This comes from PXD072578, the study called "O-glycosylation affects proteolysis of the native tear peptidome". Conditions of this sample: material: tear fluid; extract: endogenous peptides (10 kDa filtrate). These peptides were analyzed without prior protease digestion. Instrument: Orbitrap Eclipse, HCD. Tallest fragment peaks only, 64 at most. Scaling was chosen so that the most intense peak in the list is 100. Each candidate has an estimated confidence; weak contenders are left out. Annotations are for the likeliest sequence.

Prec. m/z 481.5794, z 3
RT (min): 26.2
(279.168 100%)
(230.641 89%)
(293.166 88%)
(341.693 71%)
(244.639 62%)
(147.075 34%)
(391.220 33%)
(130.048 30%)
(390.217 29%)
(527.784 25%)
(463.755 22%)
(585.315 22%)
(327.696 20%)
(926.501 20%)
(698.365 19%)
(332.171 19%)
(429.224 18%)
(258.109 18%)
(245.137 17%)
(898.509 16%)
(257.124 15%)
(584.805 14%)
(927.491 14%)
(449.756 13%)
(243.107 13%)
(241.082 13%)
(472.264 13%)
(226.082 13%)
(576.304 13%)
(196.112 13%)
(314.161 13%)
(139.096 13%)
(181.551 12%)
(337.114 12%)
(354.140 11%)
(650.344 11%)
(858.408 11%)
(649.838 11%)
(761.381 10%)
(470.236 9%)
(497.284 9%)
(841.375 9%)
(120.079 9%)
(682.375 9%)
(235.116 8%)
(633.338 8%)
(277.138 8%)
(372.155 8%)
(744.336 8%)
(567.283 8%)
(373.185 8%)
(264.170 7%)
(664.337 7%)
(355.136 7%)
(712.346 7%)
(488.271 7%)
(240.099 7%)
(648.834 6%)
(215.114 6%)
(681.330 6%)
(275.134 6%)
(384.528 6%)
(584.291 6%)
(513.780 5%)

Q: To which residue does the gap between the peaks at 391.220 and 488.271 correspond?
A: The observed gap, 97.051, agrees with the residue mass of proline (P), 97.053.

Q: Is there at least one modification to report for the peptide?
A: No, none.

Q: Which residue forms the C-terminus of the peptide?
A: That is glutamine (Q).

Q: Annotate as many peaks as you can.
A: [(120.079, "imm. F"), (130.048, "y1-NH3"), (147.075, "y1"), (196.112, "b3²⁺"), (215.114, "int. QN-CO"), (235.116, "int. HP"), (243.107, "int. QN"), (244.639, "b4²⁺"), (257.124, "y2-H2O"), (258.109, "y2-NH3"), (275.134, "y2"), (277.138, "b2-NH3"), (293.166, "b5²⁺"), (332.171, "int. HPP"), (341.693, "b6²⁺"), (372.155, "y3-NH3"), (373.185, "int. PFQ"), (390.217, "b7²⁺"), (391.220, "b3"), (429.224, "int. HPPP"), (463.755, "b8²⁺"), (470.236, "int. PPFQ"), (488.271, "b4"), (527.784, "b9²⁺"), (584.805, "b10²⁺"), (585.315, "b5"), (633.338, "int. PPPPPF"), (648.834, "b11²⁺"), (681.330, "int. PPPFQN"), (682.375, "b6"), (744.336, "y6-NH3"), (841.375, "y7-NH3"), (858.408, "y7"), (926.501, "b8")]

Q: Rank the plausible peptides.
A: RHPPPPPFQNQQ
Conf.: 99%
Other possibilities: -

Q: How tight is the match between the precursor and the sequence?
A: m/z (calc) = 481.5811; error = -3.5 ppm.

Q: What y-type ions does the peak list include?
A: y1, y2 and y7.

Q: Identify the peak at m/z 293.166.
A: m/z 293.166 is assigned as b5²⁺, that is, the first 5 residues (RHPPP), charge 2+.

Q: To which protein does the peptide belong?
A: Proline-rich protein 4 (PRR4, Q16378), residues 81 to 92.